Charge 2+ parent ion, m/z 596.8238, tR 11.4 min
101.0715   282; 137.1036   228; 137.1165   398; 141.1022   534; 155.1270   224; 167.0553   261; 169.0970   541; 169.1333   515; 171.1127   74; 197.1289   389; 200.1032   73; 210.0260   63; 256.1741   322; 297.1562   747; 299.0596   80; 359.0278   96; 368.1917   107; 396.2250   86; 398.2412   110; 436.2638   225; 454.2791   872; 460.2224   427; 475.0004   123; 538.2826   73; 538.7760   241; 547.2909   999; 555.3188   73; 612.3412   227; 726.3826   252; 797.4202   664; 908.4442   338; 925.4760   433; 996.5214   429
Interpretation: VPAQANGTPTTK[Label:13C(6)15N(2)] (0.99)
Precursor error: -0.7 ppm
Protein: Myb-binding protein 1A (MYBBP1A, Q9BQG0)
Neutral mass: 1191.633 Da
Order taken from the database: P9-T10
Ion assignments:
155.1270: y1
256.1741: y2
454.2791: y4
555.3188: y5
612.3412: y6
726.3826: y7
797.4202: y8
925.4760: y9
996.5214: y10
547.2909: y11^2+
197.1289: b2
396.2250: b4
137.1165: y1-H2O
436.2638: y4-H2O
908.4442: y9-NH3
538.2826: y11-H2O^2+
538.7760: y11-NH3^2+
169.1333: a2
141.1022: internal-PA-CO
169.0970: internal-PA
200.1032: internal-AQ
297.1562: internal-PAQ
368.1917: internal-PAQA
101.0715: imm. Q

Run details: Source species: Homo sapiens. Experimental condition: strain: HEK293T; material: nuclear extract pull-down; extract: mononucleosome pull-down, in-gel digest; bait: H2AK119ub1 mononucleosome and unmodified H2A mononucleosome mixed. Peptides were generated by digestion with trypsin. Acquisition details: instrument Q Exactive, fragmentation HCD.